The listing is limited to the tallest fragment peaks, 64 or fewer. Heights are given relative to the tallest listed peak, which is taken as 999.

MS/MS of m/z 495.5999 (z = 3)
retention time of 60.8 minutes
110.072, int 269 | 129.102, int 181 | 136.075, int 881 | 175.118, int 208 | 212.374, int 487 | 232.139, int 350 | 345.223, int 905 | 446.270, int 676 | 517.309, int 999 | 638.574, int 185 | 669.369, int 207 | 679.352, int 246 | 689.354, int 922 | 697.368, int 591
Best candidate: VPHLSYVGDATIGR
Conf.: confident, 99%
Formula: C66H105N19O20 | Precursor mass error: -0.3 ppm | Bonds covered: 7 of 13 | Source protein: Bifunctional protein GlmU (glmU, A0AAD3ZY69)
Marked peaks:
mz,ion
517.309,y(5)
689.354,y(7)
345.223,y(3)
136.075,immonium Y
446.270,y(4)
697.368,b(6)
232.139,y(2)
110.072,immonium H
679.352,b(6)-H2O
175.118,y(1)
669.369,a(6)

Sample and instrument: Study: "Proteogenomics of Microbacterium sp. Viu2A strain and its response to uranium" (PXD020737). The sample material stems from Microbacterium sp. Conditions of this sample: strain: Viu2A. Cleavage enzyme: trypsin. Analysis was carried out on Q Exactive HF.